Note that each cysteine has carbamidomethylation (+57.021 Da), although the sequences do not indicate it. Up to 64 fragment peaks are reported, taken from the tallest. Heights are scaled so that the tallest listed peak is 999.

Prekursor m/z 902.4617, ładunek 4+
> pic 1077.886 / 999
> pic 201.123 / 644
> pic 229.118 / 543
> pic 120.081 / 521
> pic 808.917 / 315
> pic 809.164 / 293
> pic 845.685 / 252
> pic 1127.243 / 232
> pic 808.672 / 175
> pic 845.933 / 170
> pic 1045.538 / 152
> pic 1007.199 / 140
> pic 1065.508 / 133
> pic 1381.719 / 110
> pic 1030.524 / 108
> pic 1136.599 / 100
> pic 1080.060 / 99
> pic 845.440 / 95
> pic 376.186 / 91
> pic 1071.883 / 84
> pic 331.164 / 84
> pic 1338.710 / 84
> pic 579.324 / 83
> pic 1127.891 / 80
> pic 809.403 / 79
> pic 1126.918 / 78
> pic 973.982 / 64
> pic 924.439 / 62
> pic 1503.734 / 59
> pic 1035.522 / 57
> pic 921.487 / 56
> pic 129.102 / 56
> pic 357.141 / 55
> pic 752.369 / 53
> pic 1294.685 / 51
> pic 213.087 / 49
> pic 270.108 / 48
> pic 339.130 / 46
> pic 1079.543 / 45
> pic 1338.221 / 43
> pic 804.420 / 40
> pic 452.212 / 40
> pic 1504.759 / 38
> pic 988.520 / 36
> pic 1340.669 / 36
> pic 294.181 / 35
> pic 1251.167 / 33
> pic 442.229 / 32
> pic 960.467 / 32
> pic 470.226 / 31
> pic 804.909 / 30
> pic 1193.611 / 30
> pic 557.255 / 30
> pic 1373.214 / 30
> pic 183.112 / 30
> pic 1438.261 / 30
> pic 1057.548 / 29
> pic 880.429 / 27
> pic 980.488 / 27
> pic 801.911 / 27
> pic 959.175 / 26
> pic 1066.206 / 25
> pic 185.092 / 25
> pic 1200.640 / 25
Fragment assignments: 294.181 y2+ | 579.324 y4+ | 880.429 y6+ | 1065.508 y8+ | 1193.611 y9+ | 1340.669 y10+ | 1503.734 y11+ | 752.369 y11++ | 801.911 y12++ | 924.439 y14++ | 973.982 y15++ | 1030.524 y16++ | 1080.060 y17++ | 1136.599 y18++ | 1200.640 y19++ | 1251.167 y20++ | 1294.685 y21++ | 1381.719 y23++ | 921.487 y23+++ | 1438.261 y24++ | 959.175 y24+++ | 1007.199 y26+++ | 1045.538 y27+++ | 1077.886 y28+++ | 808.672 y28++++ | 1126.918 y29+++ | 229.118 b2+ | 376.186 b3+ | 129.102 y1-H2O+ | 1373.214 y23-NH3++ | 201.123 a2+ | 185.092 internal-PD-CO | 213.087 internal-PD | 270.108 internal-PDG | 357.141 internal-PDGS | 470.226 internal-PDGSI | 557.255 internal-PDGSIS | 120.081 imm. F | 808.917 y28++++ isotope | 809.164 y28++++ 2nd isotope | 1127.243 y29+++ isotope
Interpretation: DLFPDGSISSSTKLVLVNMVYFKGQWDREFK - very strong
Modifications: none; Molecular formula: C166H252N40O48S; Precursor error: -1.4 ppm; From protein: Serpin B13 (SERPINB13, Q9UIV8); Position in protein: 162-192; Organism: Homo sapiens; Neutral mass: 3605.818 Da; Stretches of unproven order: D1-L2, G6-S7, N18-M19, G24-Q25, W26-D27, R28-E29, F30-K31

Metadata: Species of origin: Homo sapiens. Protease: trypsin. The fragmentation method was HCD.